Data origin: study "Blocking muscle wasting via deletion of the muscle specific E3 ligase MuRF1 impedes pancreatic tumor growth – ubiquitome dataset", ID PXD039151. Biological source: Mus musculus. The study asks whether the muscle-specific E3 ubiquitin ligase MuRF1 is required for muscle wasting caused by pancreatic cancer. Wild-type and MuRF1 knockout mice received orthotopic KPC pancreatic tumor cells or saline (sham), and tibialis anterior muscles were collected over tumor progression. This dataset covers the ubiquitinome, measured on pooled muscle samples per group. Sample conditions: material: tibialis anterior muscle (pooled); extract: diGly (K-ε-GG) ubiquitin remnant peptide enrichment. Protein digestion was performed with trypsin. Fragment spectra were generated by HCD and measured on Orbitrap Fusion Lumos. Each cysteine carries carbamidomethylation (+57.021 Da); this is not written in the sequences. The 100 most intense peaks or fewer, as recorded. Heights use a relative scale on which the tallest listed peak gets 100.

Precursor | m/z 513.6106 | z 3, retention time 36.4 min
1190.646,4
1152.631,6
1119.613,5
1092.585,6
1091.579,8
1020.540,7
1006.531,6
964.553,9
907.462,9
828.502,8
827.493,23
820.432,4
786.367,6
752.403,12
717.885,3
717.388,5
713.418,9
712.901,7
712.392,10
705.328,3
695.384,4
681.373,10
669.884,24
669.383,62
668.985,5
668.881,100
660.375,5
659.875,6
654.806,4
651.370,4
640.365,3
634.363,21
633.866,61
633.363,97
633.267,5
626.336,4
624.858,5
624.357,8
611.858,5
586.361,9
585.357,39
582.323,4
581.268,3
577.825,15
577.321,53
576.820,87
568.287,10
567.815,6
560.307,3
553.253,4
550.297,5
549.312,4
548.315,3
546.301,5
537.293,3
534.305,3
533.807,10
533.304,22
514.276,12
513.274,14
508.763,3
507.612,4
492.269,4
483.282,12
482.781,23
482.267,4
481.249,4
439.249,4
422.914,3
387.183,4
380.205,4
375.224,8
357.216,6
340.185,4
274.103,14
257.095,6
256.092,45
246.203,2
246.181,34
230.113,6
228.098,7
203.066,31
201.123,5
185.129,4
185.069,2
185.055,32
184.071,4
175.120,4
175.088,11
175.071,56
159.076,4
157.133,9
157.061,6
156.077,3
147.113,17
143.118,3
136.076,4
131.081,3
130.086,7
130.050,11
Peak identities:
y1-NH3: 130.086
internal-SA-CO: 131.081
y1: 147.113
internal-AL-CO: 157.133
internal-SA: 159.076
a2: 175.071
b2-H2O: 185.055
internal-AL: 185.129
internal-LS: 201.123
b2: 203.066
y2: 246.181
b3-H2O: 256.092
b3-H2O iso1: 257.095
b3: 274.103
internal-PIE: 340.185
y3-H2O: 357.216
y3: 375.224
internal-HK(gg): 380.205
b4: 387.183
internal-THK(gg): 481.249
y7++: 482.781
y7++ iso1: 483.282
parent-H2O+++: 507.612
y8++: 533.304
y8++ iso1: 533.807
y8++ iso2: 534.305
y9-H2O++: 567.815
y9++: 576.820
y9++ iso1: 577.321
y9++ iso2: 577.825
internal-K(gg)PIE: 582.323
y5: 585.357
y5 iso1: 586.361
y10-H2O++: 624.357
y10-H2O++ iso1: 624.858
y10++: 633.363
y10++ iso1: 633.866
y10++ iso2: 634.363
y11-H2O++: 659.875
y11-H2O++ iso1: 660.375
y11++: 668.881
y11++ iso1: 669.383
y11++ iso2: 669.884
y12++: 712.392
y6: 827.493
y6 iso1: 828.502
y7: 964.553
y9: 1152.631
Peptide: DSALSTHK(gg)PIEVK, probability 0.99
Calculated mass: 1537.8100 Da | Precursor error: -0.0 ppm | Share of listed intensity explained: 78% | Bonds covered: 11 of 12 | Measured neutral mass: 1537.810 Da | Order not shown by the fragments: P9-I10